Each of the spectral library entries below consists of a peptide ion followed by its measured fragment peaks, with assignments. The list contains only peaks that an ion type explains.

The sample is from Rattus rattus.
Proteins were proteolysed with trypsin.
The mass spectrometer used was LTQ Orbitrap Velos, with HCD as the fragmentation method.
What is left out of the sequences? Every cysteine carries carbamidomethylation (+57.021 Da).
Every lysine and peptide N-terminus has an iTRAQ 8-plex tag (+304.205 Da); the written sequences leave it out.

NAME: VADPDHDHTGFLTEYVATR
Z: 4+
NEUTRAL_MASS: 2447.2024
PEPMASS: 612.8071
m/z (Th),RA,Ion
102.055,98,imm(E)
110.071,205,imm(H)
136.076,440,imm(Y)
158.092,68,y1-NH3
173.092,38,int. AT
175.119,308,y1
185.093,41,int. DP-CO
197.131,33,int. LT-H2O
203.103,74,int. TE-CO
213.087,54,int. DP
215.139,37,int. LT
231.098,121,int. TE
235.145,111,int. YV-CO
239.112,36,int. HT
253.095,44,int. DH
259.142,93,y2-NH3
263.140,55,int. YV
276.168,79,y2
305.208,80,intact tag
330.178,87,y3-NH3
347.205,537,y3
376.282,55,a1
394.162,56,int. TEY
404.279,417,b1
431.545,39,b9+++
446.273,439,y4
447.271,44,y4 isotope
450.552,63,b10+++
465.171,70,int. DPDH
475.318,112,b2
527.763,80,b7++
590.343,999,b3
596.288,144,b8++
602.238,65,int. PDHDH
609.337,732,y5
637.810,62,b9-H2O++
646.808,55,b9++
666.314,102,b10-H2O++
666.825,48,b10-H2O++ isotope
675.323,235,b10++
703.282,39,int. PDHDHT
720.369,88,y6-H2O
738.379,303,y6
748.856,185,b11++
802.421,112,b5
839.429,351,y7
846.922,45,b13-H2O++
952.510,43,y8
1054.511,113,b7
$$$$
Match confidence: near certain, 99%

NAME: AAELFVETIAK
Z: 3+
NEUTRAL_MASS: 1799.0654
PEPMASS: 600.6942
m/z (Th),RA,Ion
102.055,90,imm(E)
305.209,120,intact tag
376.246,264,b1
447.284,221,b2
451.315,407,y1
522.351,379,y2
548.333,78,a3
576.326,999,b3
661.420,102,a4
689.410,838,b4
808.488,121,a5
836.479,480,b5
$$$$
Match confidence: near certain, 99%

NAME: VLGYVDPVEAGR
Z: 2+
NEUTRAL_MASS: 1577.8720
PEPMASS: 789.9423
m/z (Th),RA,Ion
102.055,67,imm(E)
112.087,191,imm(R-NH3)
136.076,825,imm(Y)
158.092,673,y1-NH3
175.119,918,y1
215.114,345,y2-NH3
232.140,167,y2
258.108,47,int. EAG
286.152,213,y3-NH3
300.156,79,int. VEA
303.177,676,y3
305.209,197,intact tag
308.161,37,int. PVE-H2O
312.154,122,int. VDP
320.159,52,int. GYV
326.171,667,int. PVE
334.176,71,int. LGY
376.283,213,a1
378.166,47,int. YVD
397.211,124,int. PVEA
404.278,498,b1
414.207,56,y4-H2O
415.193,101,y4-NH3
432.220,101,y4
441.199,68,int. DPVE
517.363,77,b2
531.288,88,y5
574.383,153,b3
610.327,65,y6-H2O
611.317,96,y6-NH3
628.342,999,y6
$$$$
Match confidence: near certain, 99%

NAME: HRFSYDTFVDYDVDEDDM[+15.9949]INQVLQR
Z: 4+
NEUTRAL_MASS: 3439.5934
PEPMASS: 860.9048
m/z (Th),RA,Ion
136.076,321,imm(Y)
158.092,42,y1-NH3
175.119,526,y1
187.107,113,int. VD-CO
215.103,131,int. VD
217.082,78,int. DT
227.068,32,int. DE-H2O
242.149,47,int. LQ
243.109,118,int. NQ
245.077,147,int. DE
249.124,44,int. TF
251.102,145,int. SY
263.070,83,int. DM[+15.9949]
279.098,168,int. YD
286.151,118,y2-NH3
303.177,460,y2
305.210,45,intact tag
330.130,39,int. DVD
342.094,93,int. DED-H2O
342.176,80,int. NQV
360.106,87,int. DED
378.097,81,int. DDM[+15.9949]
394.124,166,int. DYD
399.233,76,y3-NH3
416.262,698,y3
442.269,61,b1
475.133,61,int. DEDD
493.193,70,int. VDYD
515.330,381,y4
555.783,754,b6++
597.302,379,b7-H2O++
606.308,432,b7++
626.360,93,y5-NH3
643.389,248,y5
670.836,148,b8-H2O++
671.339,155,b8-H2O++ isotope
679.842,607,b8++
729.376,284,b9++
740.405,143,y6-NH3
757.432,879,y6
777.885,61,b10-H2O++
786.889,999,b10++
853.494,36,y7-NH3
868.427,91,b11++
870.516,268,y7
916.928,38,b12-H2O++
917.432,56,b12-NH3++
925.935,549,b12++
926.436,765,b12++ isotope
953.551,89,y8-CH4SO
975.476,63,b13++
1032.978,120,b14++
1068.575,77,y9-CH4SO
1110.562,163,b6
1183.611,58,y10-CH4SO
1193.601,58,b7-H2O
1212.527,57,b17++
1358.666,44,b8
1359.672,46,b8 isotope
$$$$
Match confidence: near certain, 99%

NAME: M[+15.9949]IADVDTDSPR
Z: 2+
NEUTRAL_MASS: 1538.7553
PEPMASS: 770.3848
m/z (Th),RA,Ion
112.087,50,imm(R-NH3)
157.097,56,int. SP-CO
158.092,101,y1-NH3
175.119,408,y1
185.093,28,int. SP
187.071,17,int. AD
187.108,31,int. DV-CO
199.071,20,int. DT-H2O
215.103,46,int. DV
217.082,42,int. DT
255.145,406,y2-NH3
272.172,250,y2
300.155,44,int. IAD
304.112,16,int. TDS
305.209,43,intact tag
314.098,28,int. DTD-H2O
330.130,20,int. DVD
332.108,16,int. DTD
341.194,62,y3-H2O
342.177,121,y3-NH3
359.204,999,y3
401.163,33,int. ADVD
419.140,17,int. DTDS
431.177,19,int. DVDT
452.245,206,b1
457.204,24,y4-NH3
474.230,70,y4
501.330,79,b2-CH4SO
537.335,19,a2
557.268,32,y5-H2O
558.251,33,y5-NH3
565.330,28,b2
572.367,39,b3-CH4SO
575.278,505,y5
673.280,20,y6-NH3
687.395,150,b4-CH4SO
690.305,61,y6
751.392,40,b4
789.374,252,y7
901.494,31,b6-CH4SO
904.400,60,y8
975.439,75,y9
1088.522,50,y10
$$$$
Match confidence: near certain, 99%

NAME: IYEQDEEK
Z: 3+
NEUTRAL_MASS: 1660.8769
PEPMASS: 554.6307
m/z (Th),RA,Ion
101.071,90,imm(Q)
102.055,280,imm(E)
136.076,677,imm(Y)
305.209,224,intact tag
355.124,70,int. EQD-H2O
373.135,16,int. EQD
390.298,167,a1
418.293,999,b1
451.315,351,y1
562.348,78,y2-H2O
580.356,140,y2
581.357,293,b2
682.403,41,a3
691.391,41,y3-H2O
709.400,50,y3
710.399,130,b3
824.428,42,y4
838.457,20,b4
935.467,17,b5-H2O
953.486,51,b5
$$$$
Match confidence: near certain, 99%